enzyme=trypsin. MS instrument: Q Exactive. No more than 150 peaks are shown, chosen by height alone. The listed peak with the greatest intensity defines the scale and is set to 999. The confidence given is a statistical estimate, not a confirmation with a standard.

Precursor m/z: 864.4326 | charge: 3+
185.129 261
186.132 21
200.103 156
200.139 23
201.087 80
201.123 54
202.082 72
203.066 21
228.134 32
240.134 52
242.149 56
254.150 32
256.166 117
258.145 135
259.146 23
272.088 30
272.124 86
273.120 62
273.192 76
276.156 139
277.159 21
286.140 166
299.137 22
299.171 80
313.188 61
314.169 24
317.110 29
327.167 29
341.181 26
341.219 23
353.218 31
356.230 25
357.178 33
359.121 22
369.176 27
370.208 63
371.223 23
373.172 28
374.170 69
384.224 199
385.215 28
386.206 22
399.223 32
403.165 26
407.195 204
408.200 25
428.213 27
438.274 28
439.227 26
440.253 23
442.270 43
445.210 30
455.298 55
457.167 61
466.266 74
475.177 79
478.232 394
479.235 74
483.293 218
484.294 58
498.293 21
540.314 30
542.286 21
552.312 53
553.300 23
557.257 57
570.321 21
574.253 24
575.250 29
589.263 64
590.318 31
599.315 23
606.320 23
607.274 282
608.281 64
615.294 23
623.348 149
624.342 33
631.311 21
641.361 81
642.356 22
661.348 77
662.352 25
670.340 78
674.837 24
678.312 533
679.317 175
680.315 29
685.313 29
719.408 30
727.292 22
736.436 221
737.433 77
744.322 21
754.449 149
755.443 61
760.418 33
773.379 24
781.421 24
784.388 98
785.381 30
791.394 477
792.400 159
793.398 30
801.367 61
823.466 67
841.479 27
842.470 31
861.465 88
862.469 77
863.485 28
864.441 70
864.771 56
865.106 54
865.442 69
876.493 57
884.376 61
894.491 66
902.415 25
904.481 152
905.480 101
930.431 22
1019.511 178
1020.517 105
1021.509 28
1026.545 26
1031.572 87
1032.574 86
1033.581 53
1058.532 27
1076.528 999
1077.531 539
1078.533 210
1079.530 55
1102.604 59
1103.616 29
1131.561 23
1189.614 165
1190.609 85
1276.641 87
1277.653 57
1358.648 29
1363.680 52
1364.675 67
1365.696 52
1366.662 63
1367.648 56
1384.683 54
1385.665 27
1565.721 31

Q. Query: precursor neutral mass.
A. 2590.276 Da, found by subtracting 1.00728 from the m/z and multiplying the difference by 3.

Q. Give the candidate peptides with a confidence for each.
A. AIAQVGTISANSDSSIGDIIAEAMEK
Assignment confidence: almost certain, 99%

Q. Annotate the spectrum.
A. 1076.528 [y10], 1077.531 [y10 isotope], 678.312 [y6], 791.394 [y7], 478.232 [y4], 607.274 [y5], 185.129 [b2], 736.436 [b8-H2O], 483.293 [b5], 1078.533 [y10 2nd isotope], 407.195 [y3], 384.224 [b4], 1019.511 [y9], 679.317 [y6 isotope], 286.140 [int(IGD)], 1189.614 [y11], 792.400 [y7 isotope], 200.103 [int(AQ)], 904.481 [y8], 623.348 [b7-H2O], 754.449 [b8], 276.156 [y2], 258.145 [y2-H2O], 256.166 [b3], 1020.517 [y9 isotope], 905.480 [y8 isotope], 1276.641 [y12], 272.124 [int(AEA)], 1190.609 [y11 isotope], 641.361 [b7], 201.087 [int(AE)], 299.171 [int(AQV)], 737.433 [b8-H2O isotope], 466.266 [b5-NH3], 479.235 [y4 isotope], 202.082 [int(NS)], 823.466 [b9-H2O], 1364.675 [y13 isotope], 589.263 [y5-H2O], 608.281 [y5 isotope], 273.120 [int(SAN)], 313.188 [int(IAQ)], 484.294 [b5 isotope], 1277.653 [y12 isotope], 455.298 [a5], 1079.530 [y10 3rd isotope], 201.123 [int(IS)], 1384.683 [b15-H2O], 1363.680 [y13], 624.342 [b7-NH3], 228.134 [int(QV)], 399.223 [int(IGDI)], 1565.721 [y15], 540.314 [b6], 793.398 [y7 2nd isotope], 317.110 [int(NSD)], 680.315 [y6 2nd isotope], 373.172 [int(SIGD)], 841.479 [b9], 1385.665 [b15-NH3], 1026.545 [b11], 403.165 [int(AEAM)], 408.200 [y3 isotope], 356.230 [a4], 314.169 [int(IAE)], 773.379 [y7-H2O], 259.146 [y2-H2O isotope], 200.139 [int(QV-CO)], 386.206 [int(QVGT)], 277.159 [y2 isotope], 203.066 [int(SD)], 186.132 [b2 isotope]

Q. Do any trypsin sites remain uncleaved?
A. No site was missed.

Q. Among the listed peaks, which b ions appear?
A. b2, b3, b4, b5, b6, b7, b8, b9 and b11.